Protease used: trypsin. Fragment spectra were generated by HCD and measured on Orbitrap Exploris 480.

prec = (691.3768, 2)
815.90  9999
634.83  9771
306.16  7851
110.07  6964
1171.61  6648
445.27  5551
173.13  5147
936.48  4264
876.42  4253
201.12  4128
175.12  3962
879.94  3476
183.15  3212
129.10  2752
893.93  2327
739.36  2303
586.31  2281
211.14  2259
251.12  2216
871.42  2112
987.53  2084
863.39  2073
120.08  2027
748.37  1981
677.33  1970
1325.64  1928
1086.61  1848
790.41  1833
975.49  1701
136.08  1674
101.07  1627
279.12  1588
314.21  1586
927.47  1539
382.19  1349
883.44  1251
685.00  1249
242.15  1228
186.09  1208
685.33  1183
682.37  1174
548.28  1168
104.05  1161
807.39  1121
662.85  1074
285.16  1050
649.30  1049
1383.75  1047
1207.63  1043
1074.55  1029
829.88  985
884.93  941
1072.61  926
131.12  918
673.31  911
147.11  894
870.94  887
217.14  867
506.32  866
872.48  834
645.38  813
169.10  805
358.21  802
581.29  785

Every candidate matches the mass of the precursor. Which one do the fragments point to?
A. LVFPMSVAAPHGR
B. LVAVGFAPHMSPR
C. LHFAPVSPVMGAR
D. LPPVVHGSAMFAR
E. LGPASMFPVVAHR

Option D. Matched ions (b and y): 3 for A, 3 for B, 3 for C, 10 for D and 3 for E.

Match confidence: very strong, 99%
Matched peaks: y1 175.12 | y7 739.36 | y8 876.42 | y9 975.49 | y10 1074.55 | y11 1171.61 | y11++ 586.31 | y12++ 634.83 | b2 211.14 | b12 1207.63 | a2 183.15 | parent-H2O++ 682.37 | immonium M 104.05 | immonium H 110.07 | immonium F 120.08